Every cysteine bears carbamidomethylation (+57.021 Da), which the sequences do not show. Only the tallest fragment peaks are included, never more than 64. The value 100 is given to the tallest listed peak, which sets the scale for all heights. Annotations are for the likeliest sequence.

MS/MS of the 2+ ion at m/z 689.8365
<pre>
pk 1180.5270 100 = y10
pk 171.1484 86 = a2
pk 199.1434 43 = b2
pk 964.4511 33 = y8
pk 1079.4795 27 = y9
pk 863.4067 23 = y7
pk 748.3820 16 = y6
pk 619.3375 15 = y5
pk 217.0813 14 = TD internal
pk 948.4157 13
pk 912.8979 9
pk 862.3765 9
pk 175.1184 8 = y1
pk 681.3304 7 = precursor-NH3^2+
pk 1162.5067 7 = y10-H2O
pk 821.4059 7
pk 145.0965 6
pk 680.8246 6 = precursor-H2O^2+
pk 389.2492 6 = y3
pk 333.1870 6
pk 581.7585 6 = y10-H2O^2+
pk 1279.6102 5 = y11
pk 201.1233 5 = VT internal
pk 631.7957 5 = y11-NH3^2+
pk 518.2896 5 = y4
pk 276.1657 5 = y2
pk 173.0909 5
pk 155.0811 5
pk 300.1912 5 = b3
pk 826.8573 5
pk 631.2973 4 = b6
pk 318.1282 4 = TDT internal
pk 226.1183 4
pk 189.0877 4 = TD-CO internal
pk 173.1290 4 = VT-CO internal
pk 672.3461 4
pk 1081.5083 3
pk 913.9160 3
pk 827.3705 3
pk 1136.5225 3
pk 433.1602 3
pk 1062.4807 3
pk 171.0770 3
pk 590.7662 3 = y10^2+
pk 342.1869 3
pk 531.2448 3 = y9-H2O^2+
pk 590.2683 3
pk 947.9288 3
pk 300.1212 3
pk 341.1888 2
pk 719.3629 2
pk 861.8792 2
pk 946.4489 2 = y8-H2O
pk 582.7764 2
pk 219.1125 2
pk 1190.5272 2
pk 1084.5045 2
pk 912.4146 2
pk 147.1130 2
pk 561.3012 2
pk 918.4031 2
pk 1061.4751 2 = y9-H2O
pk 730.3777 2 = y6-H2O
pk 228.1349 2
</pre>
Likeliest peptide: VVTDTDETELTR
Confidence: secure, 99%
Modifications: none
Calculated mass: 1377.6624 Da
Share of listed intensity explained: 78%
Order taken from the database: none

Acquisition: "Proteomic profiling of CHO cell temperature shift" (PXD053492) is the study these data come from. Source organism: Cricetulus griseus. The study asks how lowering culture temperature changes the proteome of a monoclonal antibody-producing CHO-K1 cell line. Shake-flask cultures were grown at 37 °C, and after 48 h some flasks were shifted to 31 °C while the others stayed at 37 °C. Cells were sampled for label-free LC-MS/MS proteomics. Experimental condition: strain: CHO-K1 (monoclonal antibody producing); material: cells; medium: SFM-II; treatment: temperature shift to 31 °C. Enzyme used for proteolysis: trypsin. Acquisition: HCD on Orbitrap Eclipse.